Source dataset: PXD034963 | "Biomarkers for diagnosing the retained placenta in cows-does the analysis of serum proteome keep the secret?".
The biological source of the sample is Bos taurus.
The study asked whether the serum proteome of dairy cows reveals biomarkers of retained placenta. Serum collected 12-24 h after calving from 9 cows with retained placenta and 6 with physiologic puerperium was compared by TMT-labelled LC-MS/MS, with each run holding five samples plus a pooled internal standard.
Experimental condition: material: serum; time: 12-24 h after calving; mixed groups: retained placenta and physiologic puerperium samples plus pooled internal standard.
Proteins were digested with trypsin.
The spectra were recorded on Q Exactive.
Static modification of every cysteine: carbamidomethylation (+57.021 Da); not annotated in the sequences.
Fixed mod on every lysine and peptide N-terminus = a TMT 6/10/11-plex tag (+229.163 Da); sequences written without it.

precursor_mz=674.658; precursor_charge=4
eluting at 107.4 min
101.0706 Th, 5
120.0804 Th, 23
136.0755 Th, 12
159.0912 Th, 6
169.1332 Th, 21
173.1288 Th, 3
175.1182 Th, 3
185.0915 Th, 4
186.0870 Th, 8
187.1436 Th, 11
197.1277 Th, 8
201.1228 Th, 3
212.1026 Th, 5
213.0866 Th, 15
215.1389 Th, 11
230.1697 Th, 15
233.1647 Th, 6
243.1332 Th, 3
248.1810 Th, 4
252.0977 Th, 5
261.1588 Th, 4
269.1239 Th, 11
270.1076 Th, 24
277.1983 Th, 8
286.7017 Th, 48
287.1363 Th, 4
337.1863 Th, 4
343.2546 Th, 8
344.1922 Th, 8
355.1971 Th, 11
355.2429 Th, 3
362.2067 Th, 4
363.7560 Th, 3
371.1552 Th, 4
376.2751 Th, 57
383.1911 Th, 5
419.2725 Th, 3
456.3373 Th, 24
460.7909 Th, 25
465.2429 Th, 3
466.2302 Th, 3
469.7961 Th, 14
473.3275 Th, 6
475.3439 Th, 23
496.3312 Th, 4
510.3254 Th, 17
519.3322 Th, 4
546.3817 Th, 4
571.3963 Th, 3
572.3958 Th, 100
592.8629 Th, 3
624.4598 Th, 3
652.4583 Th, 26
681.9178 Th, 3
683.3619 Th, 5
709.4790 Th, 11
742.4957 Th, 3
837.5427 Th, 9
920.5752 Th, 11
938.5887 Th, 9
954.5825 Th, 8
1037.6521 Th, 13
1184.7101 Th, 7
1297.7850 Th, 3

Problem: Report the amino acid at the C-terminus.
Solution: It is lysine (K).

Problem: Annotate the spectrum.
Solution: {"y1 +K": 376.2751, "y2 +V": 475.3439, "y3 +P": 572.3958, "y3 2+": 286.7017, "y5 +GI": 742.4957, "y7 +PD": 954.5825, "b1 +L": 343.2546, "b2 +L": 456.3373, "b4 +PV": 652.4583, "b5 +G": 709.4790, "b6 +Q": 837.5427, "b7 +T": 938.5887, "b8 +V": 1037.6521, "b9 +F": 1184.7101, "b7-H2O": 920.5752, "a4": 624.4598, "int PV-CO": 169.1332, "int TV-CO": 173.1288, "int PD-CO": 185.0915, "int GQ": 186.0870, "int IT-CO": 187.1436, "int PV": 197.1277, "int TV": 201.1228, "int PD": 213.0866, "int IT": 215.1389, "int FI-CO": 233.1647, "int IE": 243.1332, "int FI": 261.1588, "int GQT-H2O": 269.1239, "int PDG": 270.1076, "int GQT": 287.1363, "int FIT": 362.2067, "int TPDG": 371.1552, "int PDGI": 383.1911, "imm Q": 101.0706, "imm F": 120.0804, "intact tag": 230.1697}

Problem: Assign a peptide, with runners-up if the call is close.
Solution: LLPVGQTVFITIETPDGIPVK (0.99)

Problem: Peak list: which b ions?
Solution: b1, b2, b4, b5, b6, b7, b8 and b9.

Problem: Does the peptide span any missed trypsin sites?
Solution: Missed cleavages: none.